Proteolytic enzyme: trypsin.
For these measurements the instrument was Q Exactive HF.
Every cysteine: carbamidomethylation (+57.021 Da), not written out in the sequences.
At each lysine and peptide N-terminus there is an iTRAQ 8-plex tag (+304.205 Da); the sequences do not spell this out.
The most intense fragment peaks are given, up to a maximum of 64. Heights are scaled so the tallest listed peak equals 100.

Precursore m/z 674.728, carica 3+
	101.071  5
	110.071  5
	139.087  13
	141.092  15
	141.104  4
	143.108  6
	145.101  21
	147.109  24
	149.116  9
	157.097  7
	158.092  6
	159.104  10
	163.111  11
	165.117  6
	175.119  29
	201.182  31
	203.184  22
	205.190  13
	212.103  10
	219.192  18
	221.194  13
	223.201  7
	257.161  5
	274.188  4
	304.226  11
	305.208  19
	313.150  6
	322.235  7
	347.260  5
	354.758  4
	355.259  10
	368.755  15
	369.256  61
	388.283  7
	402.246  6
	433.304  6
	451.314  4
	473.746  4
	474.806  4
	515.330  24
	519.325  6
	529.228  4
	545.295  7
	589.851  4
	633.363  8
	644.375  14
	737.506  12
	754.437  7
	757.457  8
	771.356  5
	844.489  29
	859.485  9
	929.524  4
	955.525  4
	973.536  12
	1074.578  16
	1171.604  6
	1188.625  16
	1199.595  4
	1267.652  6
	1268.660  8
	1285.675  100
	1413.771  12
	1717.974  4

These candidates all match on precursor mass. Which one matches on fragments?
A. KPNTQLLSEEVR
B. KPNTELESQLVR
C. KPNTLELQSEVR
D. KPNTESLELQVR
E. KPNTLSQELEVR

Answer: D

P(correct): 99%
Peaks accounted for: 1285.675 y11, 369.256 b1^2+, 844.489 y7, 175.119 y1, 515.330 y4, 1188.625 y10, 1074.578 y9, 644.375 y5, 973.536 y8, 737.506 b1, 212.103 int(PN), 757.457 y6, 633.363 b6^2+, 1268.660 y11-17, 754.437 b8^2+, 1171.604 y10-17, 313.150 int(PNT), 402.246 y3, 158.092 y1-17, 1267.652 y11-18, 101.071 immonium Q, 257.161 y2-17, 474.806 b3^2+, 955.525 y8-18, 589.851 b5^2+, 274.188 y2, 529.228 int(PNTES)